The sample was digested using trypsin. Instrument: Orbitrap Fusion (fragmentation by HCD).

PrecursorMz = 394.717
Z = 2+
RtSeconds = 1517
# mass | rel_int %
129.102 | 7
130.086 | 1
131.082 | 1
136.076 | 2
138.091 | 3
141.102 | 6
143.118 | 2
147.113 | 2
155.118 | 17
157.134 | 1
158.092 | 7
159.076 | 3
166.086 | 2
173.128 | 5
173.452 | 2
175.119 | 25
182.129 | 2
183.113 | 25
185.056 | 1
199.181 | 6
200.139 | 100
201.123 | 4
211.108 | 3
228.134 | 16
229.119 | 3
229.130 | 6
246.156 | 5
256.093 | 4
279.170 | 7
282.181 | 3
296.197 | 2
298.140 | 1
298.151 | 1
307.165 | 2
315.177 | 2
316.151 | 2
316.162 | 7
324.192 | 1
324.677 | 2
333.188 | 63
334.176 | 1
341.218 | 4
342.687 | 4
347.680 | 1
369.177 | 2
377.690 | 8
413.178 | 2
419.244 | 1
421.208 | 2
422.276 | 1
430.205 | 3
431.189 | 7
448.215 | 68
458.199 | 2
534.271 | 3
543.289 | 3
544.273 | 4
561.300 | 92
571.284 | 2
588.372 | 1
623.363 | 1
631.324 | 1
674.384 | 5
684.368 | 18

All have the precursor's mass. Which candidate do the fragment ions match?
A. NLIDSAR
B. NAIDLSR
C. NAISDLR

Pick A, NLIDSAR.

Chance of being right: 98%
Peak labels:
131.082 int. SA-28
158.092 y1-17
159.076 int. SA
175.119 y1
200.139 a2
201.123 int. ID-28
211.108 b2-17
228.134 b2
229.119 int. ID
229.130 y2-17
246.156 y2
298.140 int. IDS-18
315.177 y3-18
316.151 int. IDS
316.162 y3-17
324.192 b3-17
333.188 y3
341.218 b3
430.205 y4-18
431.189 y4-17
448.215 y4
543.289 y5-18
544.273 y5-17
561.300 y5
674.384 y6